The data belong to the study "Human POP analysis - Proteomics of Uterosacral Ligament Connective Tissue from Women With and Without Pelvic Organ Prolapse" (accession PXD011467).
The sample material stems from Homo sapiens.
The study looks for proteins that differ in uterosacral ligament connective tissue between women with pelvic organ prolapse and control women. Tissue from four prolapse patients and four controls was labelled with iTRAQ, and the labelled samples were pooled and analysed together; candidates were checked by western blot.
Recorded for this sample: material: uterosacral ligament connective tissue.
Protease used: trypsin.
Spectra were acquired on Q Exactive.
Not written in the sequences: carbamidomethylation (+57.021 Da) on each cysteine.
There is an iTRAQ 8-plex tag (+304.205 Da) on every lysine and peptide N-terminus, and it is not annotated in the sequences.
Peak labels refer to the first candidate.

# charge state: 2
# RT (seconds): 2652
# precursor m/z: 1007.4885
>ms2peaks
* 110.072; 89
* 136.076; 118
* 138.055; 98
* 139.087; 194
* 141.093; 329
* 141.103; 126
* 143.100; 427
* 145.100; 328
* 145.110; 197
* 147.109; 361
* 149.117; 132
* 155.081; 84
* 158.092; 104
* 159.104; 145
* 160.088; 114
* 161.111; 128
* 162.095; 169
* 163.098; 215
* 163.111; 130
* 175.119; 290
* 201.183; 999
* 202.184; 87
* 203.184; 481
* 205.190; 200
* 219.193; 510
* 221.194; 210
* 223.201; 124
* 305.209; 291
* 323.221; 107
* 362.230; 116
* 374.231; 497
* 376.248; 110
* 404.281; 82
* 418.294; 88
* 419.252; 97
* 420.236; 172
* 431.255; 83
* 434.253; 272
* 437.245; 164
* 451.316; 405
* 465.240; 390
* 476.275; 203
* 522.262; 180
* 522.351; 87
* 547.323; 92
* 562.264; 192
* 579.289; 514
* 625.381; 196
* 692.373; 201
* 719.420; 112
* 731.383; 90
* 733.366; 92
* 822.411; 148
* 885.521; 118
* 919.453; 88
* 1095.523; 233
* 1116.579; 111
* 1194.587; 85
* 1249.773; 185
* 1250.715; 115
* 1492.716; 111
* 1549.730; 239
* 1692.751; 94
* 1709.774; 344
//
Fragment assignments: none
Ranked matches: unknown